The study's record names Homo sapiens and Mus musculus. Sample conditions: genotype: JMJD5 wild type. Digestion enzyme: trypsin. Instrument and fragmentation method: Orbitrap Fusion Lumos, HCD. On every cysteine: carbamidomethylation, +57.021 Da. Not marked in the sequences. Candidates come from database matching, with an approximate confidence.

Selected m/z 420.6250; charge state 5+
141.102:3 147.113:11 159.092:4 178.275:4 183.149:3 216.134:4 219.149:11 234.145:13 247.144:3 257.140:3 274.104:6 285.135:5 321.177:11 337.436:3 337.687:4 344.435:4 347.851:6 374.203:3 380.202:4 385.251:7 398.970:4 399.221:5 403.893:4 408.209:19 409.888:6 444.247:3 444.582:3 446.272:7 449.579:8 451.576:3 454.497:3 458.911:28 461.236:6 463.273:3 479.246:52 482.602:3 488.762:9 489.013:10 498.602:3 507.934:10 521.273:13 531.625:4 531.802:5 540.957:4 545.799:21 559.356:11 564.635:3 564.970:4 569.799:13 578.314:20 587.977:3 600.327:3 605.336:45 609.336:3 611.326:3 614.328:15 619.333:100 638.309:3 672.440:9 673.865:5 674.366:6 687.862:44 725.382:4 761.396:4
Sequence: FHARPRFEPVHFVASSSK
Estimated confidence: 99%
Also possible: none close
Chemical formula: C97H143N29O24 | Mass error: +1.2 ppm | Intensity explained: 61% | Backbone bonds with an ion: 11 of 17 | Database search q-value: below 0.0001 | Protein: NF-kappa-B-repressing factor (NKRF, O15226) | Location: 51-68 | Taxon: Homo sapiens | Neutral mass: 2098.089 Da
Peak assignments:
b(10)^2 619.333
y(5) 479.246
b(11)^2 687.862
b(11)^3 458.911
y(6) 578.314
y(4) 408.209
y(2) 234.145
b(8)^2 521.273
b(9)^2 569.799
y(1) 147.113
y(3) 321.177
int(FV-28) 219.149
b(12)^3 507.934
y(5)-18 461.236
b(8)^3 347.851
b(2) 285.135
y(7) 725.382
y(2)-18 216.134
b(14)^3 iso1 564.970
b(13)^3 540.957
b(9)^3 380.202
b(12)^2 761.396
b(14)^3 564.635
int(FV) 247.144
a(2) 257.140